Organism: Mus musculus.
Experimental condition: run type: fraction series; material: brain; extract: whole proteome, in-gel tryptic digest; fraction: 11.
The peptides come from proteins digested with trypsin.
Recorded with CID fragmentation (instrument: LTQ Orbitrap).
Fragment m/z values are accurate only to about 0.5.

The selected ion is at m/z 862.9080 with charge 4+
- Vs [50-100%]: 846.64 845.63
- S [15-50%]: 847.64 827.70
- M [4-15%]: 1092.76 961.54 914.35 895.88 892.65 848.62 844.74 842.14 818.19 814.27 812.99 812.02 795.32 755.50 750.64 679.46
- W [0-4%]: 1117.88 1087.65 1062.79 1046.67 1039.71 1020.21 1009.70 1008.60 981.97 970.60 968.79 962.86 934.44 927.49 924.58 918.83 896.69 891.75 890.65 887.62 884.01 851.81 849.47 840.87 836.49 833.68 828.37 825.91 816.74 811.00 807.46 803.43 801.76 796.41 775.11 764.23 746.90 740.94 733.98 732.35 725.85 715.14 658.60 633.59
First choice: HILANFNNYQFFIGENM[Oxidation]NPDGM[Oxidation]VALLDYR (prob. 0.90)
Mods: oxidation on M17 and oxidation on M22 | Chemical formula: C155H226N40O46S2 | Monoisotopic mass: 3447.6016 Da | Cleavages seen: 0 of 28 | From protein: Translationally-controlled tumor protein (Tpt1, P63028) | Organism: Mus musculus | Precursor neutral mass: 3447.603 Da
Peak assignments: no assignments